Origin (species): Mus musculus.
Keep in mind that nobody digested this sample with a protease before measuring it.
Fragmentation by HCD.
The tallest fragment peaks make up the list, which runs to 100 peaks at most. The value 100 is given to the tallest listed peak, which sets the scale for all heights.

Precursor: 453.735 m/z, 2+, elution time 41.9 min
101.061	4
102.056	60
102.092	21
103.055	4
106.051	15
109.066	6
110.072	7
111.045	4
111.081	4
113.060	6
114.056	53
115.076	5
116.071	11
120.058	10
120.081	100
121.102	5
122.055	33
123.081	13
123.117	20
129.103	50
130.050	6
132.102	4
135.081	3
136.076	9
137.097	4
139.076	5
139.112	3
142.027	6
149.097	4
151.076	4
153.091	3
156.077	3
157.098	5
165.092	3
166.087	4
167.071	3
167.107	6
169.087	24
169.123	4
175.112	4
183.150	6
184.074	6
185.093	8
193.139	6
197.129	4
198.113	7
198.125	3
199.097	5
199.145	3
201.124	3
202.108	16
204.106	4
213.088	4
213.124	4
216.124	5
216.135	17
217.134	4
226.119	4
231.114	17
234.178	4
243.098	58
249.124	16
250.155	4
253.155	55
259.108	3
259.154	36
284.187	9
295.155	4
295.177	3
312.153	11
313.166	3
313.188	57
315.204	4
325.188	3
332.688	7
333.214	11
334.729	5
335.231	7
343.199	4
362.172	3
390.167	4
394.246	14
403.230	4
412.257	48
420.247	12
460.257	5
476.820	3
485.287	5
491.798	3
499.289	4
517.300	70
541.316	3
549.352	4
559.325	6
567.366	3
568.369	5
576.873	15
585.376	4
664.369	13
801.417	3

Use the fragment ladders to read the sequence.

Taking the precursor at m/z 453.735 with its charge of 2+, we get a neutral mass of 905.455 Da.

y ions: C-terminus first, starting mass water plus a proton (19.018):
y1 106.051: +87.033 = S
y3 333.214: +227.163 = a gap that fits K + V (order open)
y4 420.247: +87.033 = S
y5 517.300: +97.053 = P
y6 664.369: +147.069 = F
Last y ion to whole peptide (MH+): 242.09 = a gap that fits N + Q (order open)

The b-ion series, read from the N-terminus, with a start of 1.007 (one proton):
b1 114.056: +113.049 = A with the terminal +42.01
b2 243.098: +129.042 = E
b3 390.167: +147.069 = F
b 801.417: +411.250 = a gap of unknown composition
Last b ion to whole peptide (MH+, less water): 87.04 = S

Sequence with mass gaps: [Acetyl]-AEFPS<227.163>S.

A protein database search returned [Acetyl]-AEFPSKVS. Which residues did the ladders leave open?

The gap of 227.163 is KV, calculated 227.163.
Whole peptide: calculated 905.449 Da, measured 905.455.

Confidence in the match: very strong
Labelled peaks:
102.056 → immonium E
106.051 → y(1)
114.056 → b(1)
120.081 → immonium F
243.098 → b(2)
259.154 → y(5)^2
295.177 → internal-PSK-H2O
313.188 → internal-PSK
315.204 → y(3)-H2O
332.688 → y(6)^2
333.214 → y(3)
362.172 → a(3)
390.167 → b(3)
412.257 → internal-PSKV
420.247 → y(4)
460.257 → internal-FPSK
499.289 → y(5)-H2O
517.300 → y(5)
664.369 → y(6)
801.417 → b(7)